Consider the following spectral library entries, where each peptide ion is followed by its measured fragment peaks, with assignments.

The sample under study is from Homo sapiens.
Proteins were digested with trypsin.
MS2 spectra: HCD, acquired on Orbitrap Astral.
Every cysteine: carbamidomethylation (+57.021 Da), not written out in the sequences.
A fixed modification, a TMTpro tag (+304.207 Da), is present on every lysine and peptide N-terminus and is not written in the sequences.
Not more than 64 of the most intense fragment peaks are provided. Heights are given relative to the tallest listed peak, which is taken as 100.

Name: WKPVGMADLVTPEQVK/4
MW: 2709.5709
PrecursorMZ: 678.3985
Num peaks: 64
110.071 4
120.081 18
199.107 9 int(TP)
201.124 4 int(VT)
227.103 8 int(PE)
228.133 3 int(QV)
230.169 6
231.112 2
233.180 4
244.127 3
323.214 5
328.149 3 int(TPE)
355.161 11 int(PEQ)
359.719 2
388.288 3
418.299 7
444.260 3 y5-NH3++
450.316 2
451.321 41 y1+
452.270 2
452.773 8 y5++
461.798 6
462.300 18 b2++
474.199 4
491.299 5 b1+
517.367 6
519.344 3
550.388 19 y2+
560.362 13 b4++
571.251 4 int(PVGMAD)
588.874 9 b5++
645.424 5
654.393 8 b6++
655.337 4
660.434 4 y3-H2O+
661.417 7 y3-NH3+
664.739 4
667.393 4
716.461 12
733.388 2
746.926 13
747.423 100 b8++
754.424 3
756.457 3
762.438 3
789.472 6 y4-H2O+
789.968 6
803.461 6
803.963 26 b9++
807.490 6 y4+
832.500 3
853.502 6 b10++
887.207 3
895.015 3 b11-H2O++
903.028 7
903.517 4
904.547 12 y5+
923.592 4 b2+
992.597 3
998.039 4
1121.322 3
1213.631 3
1333.720 3
1337.728 3
Confidence: 99%

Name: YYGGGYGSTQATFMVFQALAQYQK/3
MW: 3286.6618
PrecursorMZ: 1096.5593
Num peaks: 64
120.080 80 immonium F
136.076 100 immonium Y
249.124 22 int(TF)
276.138 25
283.139 21
296.158 18
305.212 31 whole tag
347.171 58 int(FQA)
384.185 22
403.195 18
437.717 24
451.318 72 y1+
468.277 28 b1+
511.748 60
574.765 19
579.377 46 y2+
596.277 18
596.781 34
605.292 34
609.841 20
631.345 17 b2+
641.303 24
652.306 44
661.314 37
705.332 22
728.839 21
742.443 82 y3+
746.852 37
755.855 47
802.411 34 b5+
806.390 29
807.379 25
808.144 46
815.396 22
853.487 19 y4-NH3+
870.499 66 y4+
877.397 22
885.902 26
910.503 26
935.443 22
941.541 82 y5+
944.954 21
965.464 46 b6+
1022.479 28 b7+
1054.617 53 y6+
1072.577 24
1091.256 40
1109.536 23 b8+
1110.517 28
1125.658 28 y7+
1170.038 16
1196.877 17
1211.579 23
1226.534 17
1297.625 47
1315.603 18
1320.620 29 b10-H2O+
1338.628 43 b10+
1355.656 17
1409.678 20 b11+
1421.696 23
1550.335 17
1657.789 18 b13+
1821.759 19
Confidence: 99%

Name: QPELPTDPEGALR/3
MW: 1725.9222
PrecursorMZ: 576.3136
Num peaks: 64
110.071 2
116.069 2
136.075 2
171.112 9 int(PT-CO)
175.118 12 y1+
199.107 15 int(PT)
227.102 21 int(PE)
230.171 3
248.193 2
266.166 2
284.124 4 int(PEG)
296.125 6 int(PTD-H2O)
305.213 7 whole tag
314.133 10 int(PTD)
321.680 5 y6++
322.244 2
323.225 2
405.277 7 a1+
416.262 15 y4+
432.268 3
433.273 87 b1+
451.317 3
478.244 11 y9++
512.125 5
545.301 4 y5+
570.640 2 parent-NH3+++
624.343 2 y6-H2O+
626.342 3
631.376 7 a3+
642.355 100 y6+
655.117 3
658.363 2
659.365 47 b3+
723.652 3
725.689 2
736.525 2
744.454 7 a4+
748.402 7
757.381 11 y7+
772.454 21 b4+
784.617 3
794.941 2
796.032 3
816.123 3
822.895 2
858.429 11 y8+
865.453 7
865.701 3
865.958 10
868.420 5
937.468 2 y9-H2O+
938.468 3
955.479 27 y9+
960.560 2
976.918 3
991.554 3
1000.011 4
1016.288 2
1020.315 3
1024.281 4
1037.533 2
1068.567 4 y10+
1387.655 4
1666.399 3
Confidence: 99%

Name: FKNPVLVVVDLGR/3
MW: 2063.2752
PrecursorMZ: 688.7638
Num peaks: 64
110.071 55
120.080 58 immonium F
158.091 50 y1-NH3+
169.133 44
172.107 38
175.119 31 y1+
201.124 29
310.713 36
333.545 40
345.223 57 y3+
388.289 33
400.236 32
424.877 62
428.795 39
443.295 30
451.309 37
466.749 41
469.264 31
478.891 56
479.967 41
485.825 46
494.255 40
508.340 58
563.296 32
566.363 31
575.346 28
583.385 35
583.875 53
597.878 73 b5++
600.348 32
653.811 30
654.431 46 b6++
672.896 67
674.376 44
683.149 47
686.622 100
694.906 42
704.455 58
713.342 33
744.972 33 b8-NH3++
757.449 59 y7+
763.385 43
779.474 40
796.005 32
803.024 33 b9++
830.442 31
834.509 28
843.997 45
871.545 35
914.552 44
952.072 60
953.082 81
953.571 38
954.580 58
967.069 43
979.578 29
1063.553 44
1066.658 89 y10+
1115.698 34
1123.610 29
1276.623 30
1743.020 59
1750.004 28
1755.056 30
Confidence: 99%